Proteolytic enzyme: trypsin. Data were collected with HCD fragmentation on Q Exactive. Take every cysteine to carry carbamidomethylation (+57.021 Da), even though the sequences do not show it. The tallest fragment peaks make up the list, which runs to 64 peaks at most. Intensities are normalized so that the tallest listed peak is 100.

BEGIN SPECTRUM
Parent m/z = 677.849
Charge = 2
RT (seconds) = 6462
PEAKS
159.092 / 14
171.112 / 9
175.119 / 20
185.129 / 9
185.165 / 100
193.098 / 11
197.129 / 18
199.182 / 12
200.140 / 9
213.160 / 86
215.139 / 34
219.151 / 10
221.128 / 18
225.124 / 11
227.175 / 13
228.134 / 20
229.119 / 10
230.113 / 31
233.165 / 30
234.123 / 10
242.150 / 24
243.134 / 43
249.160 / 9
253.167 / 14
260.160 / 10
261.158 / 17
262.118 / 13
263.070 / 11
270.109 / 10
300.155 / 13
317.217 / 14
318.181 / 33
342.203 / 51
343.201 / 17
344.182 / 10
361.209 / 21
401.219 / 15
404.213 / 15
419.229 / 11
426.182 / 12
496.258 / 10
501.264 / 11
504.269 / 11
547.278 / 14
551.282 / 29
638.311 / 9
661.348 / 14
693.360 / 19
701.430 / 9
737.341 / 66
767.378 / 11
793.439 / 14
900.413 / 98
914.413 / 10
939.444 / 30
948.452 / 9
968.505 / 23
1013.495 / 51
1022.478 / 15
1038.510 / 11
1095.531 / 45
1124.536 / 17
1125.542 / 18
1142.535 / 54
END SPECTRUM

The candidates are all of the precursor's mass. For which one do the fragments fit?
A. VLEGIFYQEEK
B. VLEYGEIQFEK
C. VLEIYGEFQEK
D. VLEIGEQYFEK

C, sequence VLEIYGEFQEK. The number of matched b and y ions is 4 for A, 5 for B, 8 for C and 5 for D.

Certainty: high, 99%
Fragment assignments: 185.165 [a2+] | 213.160 [b2+] | 342.203 [b3+] | 404.213 [y3+] | 551.282 [y4+] | 737.341 [y6+] | 900.413 [y7+] | 1013.495 [y8+] | 1124.536 [y9-H2O+] | 1125.542 [y9-H2O+ isotope] | 1142.535 [y9+]